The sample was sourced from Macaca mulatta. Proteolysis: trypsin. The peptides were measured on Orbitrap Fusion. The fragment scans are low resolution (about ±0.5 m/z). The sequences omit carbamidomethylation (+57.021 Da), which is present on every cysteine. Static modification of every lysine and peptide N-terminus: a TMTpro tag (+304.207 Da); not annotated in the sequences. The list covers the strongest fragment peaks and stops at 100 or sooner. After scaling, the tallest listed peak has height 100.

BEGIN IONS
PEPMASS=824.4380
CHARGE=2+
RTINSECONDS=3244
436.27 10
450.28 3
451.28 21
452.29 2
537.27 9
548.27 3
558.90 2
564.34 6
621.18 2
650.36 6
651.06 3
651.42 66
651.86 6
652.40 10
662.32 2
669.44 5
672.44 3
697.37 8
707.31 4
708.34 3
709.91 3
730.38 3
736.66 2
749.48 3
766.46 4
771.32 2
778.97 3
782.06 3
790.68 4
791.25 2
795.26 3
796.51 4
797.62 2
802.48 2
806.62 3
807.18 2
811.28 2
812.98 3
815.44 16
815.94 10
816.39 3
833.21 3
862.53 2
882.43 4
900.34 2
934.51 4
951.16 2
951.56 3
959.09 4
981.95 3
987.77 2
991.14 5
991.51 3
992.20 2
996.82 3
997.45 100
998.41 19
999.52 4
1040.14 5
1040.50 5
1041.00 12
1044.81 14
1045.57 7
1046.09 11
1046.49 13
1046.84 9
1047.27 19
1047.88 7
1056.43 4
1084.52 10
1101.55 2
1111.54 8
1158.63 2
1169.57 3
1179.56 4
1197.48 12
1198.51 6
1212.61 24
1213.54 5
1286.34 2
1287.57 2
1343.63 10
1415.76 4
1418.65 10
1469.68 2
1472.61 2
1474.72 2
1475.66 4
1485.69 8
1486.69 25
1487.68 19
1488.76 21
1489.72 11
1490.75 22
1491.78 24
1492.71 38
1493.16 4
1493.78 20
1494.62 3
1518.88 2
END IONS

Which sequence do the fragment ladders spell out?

A neutral mass of 1646.861 Da follows from the precursor at m/z 824.4380 with charge 2+.

We read the y series from the C-terminus, starting from water plus a proton (19.018):
y1 451.28: +432.26 = K(+304.21)
y2 564.34: +113.06 = L/I
y3 651.42: +87.08 = S
y4 766.46: +115.04 = D
y6 951.56: +185.10 = a mass that would fit A + N, or G + Q
y7 1111.54: +159.98 = C(+57.02)
y8 1212.61: +101.07 = T
Whole peptide (MH+) minus the last y ion: 435.26 = M with the terminal +304.21

b series (read from the N-terminus; start 1.007, a proton):
b1 436.27: +435.26 = M with the terminal +304.21
b2 537.27: +101.00 = T
b3 697.37: +160.10 = C(+57.02)
b5 882.43: +185.06 = a mass that would fit A + N, or G + Q
b6 997.45: +115.02 = D
b7 1084.52: +87.07 = S
b8 1197.48: +112.96 = L/I
The last b ion falls 432.38 short of MH+ minus water, which corresponds to K(+304.21)

What the steps support is MTC[gap 185.06]DSLK; they leave the rest open. Read L as L or I.

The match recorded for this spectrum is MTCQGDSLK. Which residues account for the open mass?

QG weighs 185.080, for the gap of 185.06.
The whole peptide comes to 1646.862 Da, against 1646.861 measured.

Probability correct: 0.99
Fragment ions: 451.28 -> y1; 564.34 -> y2; 651.42 -> y3; 766.46 -> y4; 951.56 -> y6; 1111.54 -> y7; 1212.61 -> y8; 436.27 -> b1; 537.27 -> b2; 697.37 -> b3; 882.43 -> b5; 997.45 -> b6; 1084.52 -> b7; 1197.48 -> b8; 749.48 -> y4-NH3; 934.51 -> y6-NH3; 1179.56 -> b8-H2O; 1056.43 -> a7; 1169.57 -> a8; 815.44 -> p-H2O^2; 452.29 -> y1 isotope; 998.41 -> b6 isotope; 1198.51 -> b8 isotope; 1213.54 -> y8 isotope